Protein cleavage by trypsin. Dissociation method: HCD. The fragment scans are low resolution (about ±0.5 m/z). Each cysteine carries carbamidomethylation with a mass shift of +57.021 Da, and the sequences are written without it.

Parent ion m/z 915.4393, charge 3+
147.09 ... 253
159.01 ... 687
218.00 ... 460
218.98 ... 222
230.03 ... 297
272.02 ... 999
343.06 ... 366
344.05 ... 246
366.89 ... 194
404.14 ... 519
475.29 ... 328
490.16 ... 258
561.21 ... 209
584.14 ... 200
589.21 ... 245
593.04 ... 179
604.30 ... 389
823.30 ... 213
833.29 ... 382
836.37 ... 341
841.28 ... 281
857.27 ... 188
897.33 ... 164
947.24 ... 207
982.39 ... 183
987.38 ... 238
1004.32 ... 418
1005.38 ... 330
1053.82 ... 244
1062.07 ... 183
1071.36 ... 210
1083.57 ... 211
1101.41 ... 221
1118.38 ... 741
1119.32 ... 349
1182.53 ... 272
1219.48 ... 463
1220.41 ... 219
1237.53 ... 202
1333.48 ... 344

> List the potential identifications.
GDVAFVKHQTVTQNTNGNNDEAWAK (prob. 0.99)

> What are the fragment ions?
147.09 is y1, 218.00 is y2, 404.14 is y3, 475.29 is y4, 604.30 is y5, 833.29 is y7, 947.24 is y8, 1004.32 is y9, 1118.38 is y10, 1219.48 is y11, 1333.48 is y12, 1237.53 is y22++, 272.02 is b3, 343.06 is b4, 490.16 is b5, 589.21 is b6, 982.39 is b9, 1083.57 is b10, 1182.53 is b11, 1071.36 is b20++, 987.38 is y9-NH3, 1101.41 is y10-NH3, 836.37 is b8-H2O, 1062.07 is b20-H2O++, 561.21 is a6, 159.01 is immonium W, 1005.38 is y9 iso1, 1119.32 is y10 iso1, 1220.41 is y11 iso1

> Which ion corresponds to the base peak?
The signal at m/z 272.02 is annotated b3: the first 3 residues (GDV), charge 1+.

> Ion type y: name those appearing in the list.
y1, y2, y3, y4, y5, y7, y8, y9, y10, y11, y12 and y22.

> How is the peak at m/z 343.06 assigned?
The peak at m/z 343.06 belongs to b4, i.e. the first 4 residues (GDVA), charge 1+.

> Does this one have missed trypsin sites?
1 altogether: after K7.